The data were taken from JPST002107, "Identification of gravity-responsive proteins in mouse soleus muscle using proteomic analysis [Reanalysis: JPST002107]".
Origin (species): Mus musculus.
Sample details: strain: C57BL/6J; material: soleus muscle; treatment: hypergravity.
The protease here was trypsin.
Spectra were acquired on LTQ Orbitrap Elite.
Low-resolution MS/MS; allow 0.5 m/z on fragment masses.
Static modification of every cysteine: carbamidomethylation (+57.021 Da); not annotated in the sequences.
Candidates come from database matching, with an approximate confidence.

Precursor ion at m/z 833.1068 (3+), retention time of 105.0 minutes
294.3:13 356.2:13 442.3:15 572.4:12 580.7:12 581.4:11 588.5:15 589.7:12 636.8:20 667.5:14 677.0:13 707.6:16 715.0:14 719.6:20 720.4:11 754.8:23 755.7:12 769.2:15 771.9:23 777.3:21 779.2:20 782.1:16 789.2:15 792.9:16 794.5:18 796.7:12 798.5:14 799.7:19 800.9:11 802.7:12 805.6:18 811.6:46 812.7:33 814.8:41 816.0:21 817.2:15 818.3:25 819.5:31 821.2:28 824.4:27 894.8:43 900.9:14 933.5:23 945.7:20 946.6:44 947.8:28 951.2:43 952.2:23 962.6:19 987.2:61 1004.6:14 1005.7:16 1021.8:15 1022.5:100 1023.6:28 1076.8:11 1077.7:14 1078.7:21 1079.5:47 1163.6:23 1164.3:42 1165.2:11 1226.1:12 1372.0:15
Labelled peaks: 667.5: y6, 719.6: y21^3, 779.2: y15^2, 814.8: y16^2, 894.8: y17^2, 933.5: y8, 951.2: y18^2, 1004.6: y9, 1022.5: y20^2, 1078.7: y21^2 or b11-NH3, 1163.6: y23^2
Candidate: K(+43.01)GLIAAICAGPTALLAHEVGFGCK (35%); alternatively (+43.01)-KGLIAAICAGPTALLAHEVGFGCK (5%)
The site of the modification is ambiguous.